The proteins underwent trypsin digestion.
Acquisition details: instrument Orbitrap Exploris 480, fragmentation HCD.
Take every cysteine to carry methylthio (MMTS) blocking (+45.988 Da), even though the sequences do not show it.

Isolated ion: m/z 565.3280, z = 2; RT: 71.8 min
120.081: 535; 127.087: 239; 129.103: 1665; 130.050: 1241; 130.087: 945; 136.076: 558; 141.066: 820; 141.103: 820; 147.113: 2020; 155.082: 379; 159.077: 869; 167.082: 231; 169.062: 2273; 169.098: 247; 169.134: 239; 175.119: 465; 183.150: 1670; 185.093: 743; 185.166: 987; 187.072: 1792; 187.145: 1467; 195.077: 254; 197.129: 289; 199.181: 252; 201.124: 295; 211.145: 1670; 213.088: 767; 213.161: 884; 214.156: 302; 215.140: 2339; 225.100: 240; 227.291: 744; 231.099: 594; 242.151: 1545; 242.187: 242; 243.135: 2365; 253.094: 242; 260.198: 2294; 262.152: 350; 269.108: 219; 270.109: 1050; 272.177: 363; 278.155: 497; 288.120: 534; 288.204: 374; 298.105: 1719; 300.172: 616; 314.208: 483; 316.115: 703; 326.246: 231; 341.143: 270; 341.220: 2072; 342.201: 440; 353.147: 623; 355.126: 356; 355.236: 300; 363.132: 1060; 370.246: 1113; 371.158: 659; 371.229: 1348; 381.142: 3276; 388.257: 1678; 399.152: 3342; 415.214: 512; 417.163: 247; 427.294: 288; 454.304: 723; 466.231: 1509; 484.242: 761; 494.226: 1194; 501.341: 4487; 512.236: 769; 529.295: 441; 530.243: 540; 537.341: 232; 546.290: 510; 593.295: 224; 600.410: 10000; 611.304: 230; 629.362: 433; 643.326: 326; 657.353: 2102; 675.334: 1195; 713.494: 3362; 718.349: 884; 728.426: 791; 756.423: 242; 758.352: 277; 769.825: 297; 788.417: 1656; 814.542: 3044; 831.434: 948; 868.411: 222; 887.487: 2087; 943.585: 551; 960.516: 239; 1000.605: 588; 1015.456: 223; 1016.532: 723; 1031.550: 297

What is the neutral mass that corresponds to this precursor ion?
A neutral mass of 1128.641 Da follows from (m/z − 1.00728) × 2.

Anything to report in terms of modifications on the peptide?
Modifications to report: none.

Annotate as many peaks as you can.
| m/z | ion |
|---|---|
| 147.113 | y1 +K |
| 260.198 | y2 +L |
| 388.257 | y3 +Q |
| 501.341 | y4 +L |
| 600.410 | y5 +V |
| 713.494 | y6 +I |
| 814.542 | y7 +T |
| 943.585 | y8 +E |
| 1000.605 | y9 +G |
| 187.072 | b2 +EG |
| 316.115 | b3 +E |
| 417.163 | b4 +T |
| 530.243 | b5 +I |
| 129.103 | y1-H2O |
| 130.087 | y1-NH3 |
| 242.187 | y2-H2O |
| 370.246 | y3-H2O |
| 371.229 | y3-NH3 |
| 169.062 | b2-H2O |
| 298.105 | b3-H2O |
| 399.152 | b4-H2O |
| 512.236 | b5-H2O |
| 611.304 | b6-H2O |
| 159.077 | a2 |
| 288.120 | a3 |
| 185.166 | int IV-CO |
| 187.145 | int TI-CO |
| 197.129 | int TI-H2O |
| 213.088 | int ET-H2O |
| 213.161 | int IV |
| 214.156 | int LQ-CO |
| 215.140 | int TI |
| 231.099 | int ET |
| 242.151 | int LQ |
| 314.208 | int TIV |
| 326.246 | int IVL |
| 341.220 | int VLQ |
| 355.236 | int LQL |
| 427.294 | int TIVL |
| 454.304 | int IVLQ |

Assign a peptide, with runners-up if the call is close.
EGETIVLQLK (firm)

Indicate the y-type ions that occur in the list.
y1, y2, y3, y4, y5, y6, y7, y8 and y9.